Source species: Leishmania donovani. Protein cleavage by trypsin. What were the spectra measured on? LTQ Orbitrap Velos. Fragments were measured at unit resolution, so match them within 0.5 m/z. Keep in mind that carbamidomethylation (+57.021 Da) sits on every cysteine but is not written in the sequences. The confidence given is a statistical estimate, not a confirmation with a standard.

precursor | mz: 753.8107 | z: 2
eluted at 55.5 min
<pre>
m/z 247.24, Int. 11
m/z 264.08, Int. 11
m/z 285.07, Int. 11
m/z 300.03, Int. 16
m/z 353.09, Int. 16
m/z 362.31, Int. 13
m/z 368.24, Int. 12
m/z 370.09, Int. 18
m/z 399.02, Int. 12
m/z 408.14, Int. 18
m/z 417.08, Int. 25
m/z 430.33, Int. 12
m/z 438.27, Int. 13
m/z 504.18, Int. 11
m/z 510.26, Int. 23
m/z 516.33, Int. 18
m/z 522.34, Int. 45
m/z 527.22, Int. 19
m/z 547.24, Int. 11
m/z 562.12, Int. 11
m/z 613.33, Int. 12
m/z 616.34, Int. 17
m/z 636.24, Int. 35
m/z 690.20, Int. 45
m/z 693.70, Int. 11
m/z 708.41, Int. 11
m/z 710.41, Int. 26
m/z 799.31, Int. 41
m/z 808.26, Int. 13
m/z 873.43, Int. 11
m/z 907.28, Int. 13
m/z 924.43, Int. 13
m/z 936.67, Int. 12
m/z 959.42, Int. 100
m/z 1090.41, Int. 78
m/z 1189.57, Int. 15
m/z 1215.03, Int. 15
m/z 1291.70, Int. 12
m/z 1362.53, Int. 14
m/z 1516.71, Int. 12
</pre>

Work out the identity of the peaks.
y7 959.42 | y8 1090.41 | b6-H2O 690.20 | y4 522.34 | y6 799.31 | y5 636.24 | y11++ 710.41 | b4 417.08 | b3-H2O 300.03 | y9 1189.57 | y3 362.31 | b4-H2O 399.02 | b6 708.41 | y4-H2O 504.18

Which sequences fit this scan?
SETVMCYNCSQK
Confidence in the match: firm, 99%

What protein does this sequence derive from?
Poly-zinc finger protein 2, putative (CGC20_29070, A0A3S5H821), residues 69 to 80.

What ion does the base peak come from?
At m/z 959.42: y7, corresponding to the last 7 residues (CYNCSQK), charge 1+.

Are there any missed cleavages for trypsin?
Missed cleavages: none.